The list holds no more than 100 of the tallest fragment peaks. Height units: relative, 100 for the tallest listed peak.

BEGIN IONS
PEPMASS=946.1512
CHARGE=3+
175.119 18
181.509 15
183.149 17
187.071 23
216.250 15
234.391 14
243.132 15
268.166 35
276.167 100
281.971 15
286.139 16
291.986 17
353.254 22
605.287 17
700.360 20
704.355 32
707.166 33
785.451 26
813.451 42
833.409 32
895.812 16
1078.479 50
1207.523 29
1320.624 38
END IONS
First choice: EGVFPGLIP(+15.99)ILNSYLENMEVDVDTR (0.75) or EGVFP(+15.99)GLIPILNSYLENMEVDVDTR (0.10) or anything else (0.15)
Same sequence; the site is what is uncertain.
Protein: Glutamate--cysteine ligase catalytic subunit (GCLC, P48506)
Labelled peaks (best match): {"175.119": "y(1)", "187.071": "b(2)", "243.132": "int. LE", "268.166": "int. PGL", "276.167": "y(2)", "286.139": "b(3)", "605.287": "y(5)", "700.360": "b(7)", "704.355": "y(6)", "785.451": "a(8)", "813.451": "b(8)", "833.409": "y(7)", "1078.479": "y(9)", "1207.523": "y(10)", "1320.624": "y(11)"}

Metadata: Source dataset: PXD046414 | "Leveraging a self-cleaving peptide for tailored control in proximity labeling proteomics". The sample is from Homo sapiens. Experimental condition: material: cells; extract: streptavidin pull-down of biotinylated proteins. Protease for the digest: trypsin. Measurements were performed with Q Exactive HF as the instrument. These are deconvoluted peaks, so an ion of higher charge, the precursor included, can appear at its 1+ m/z.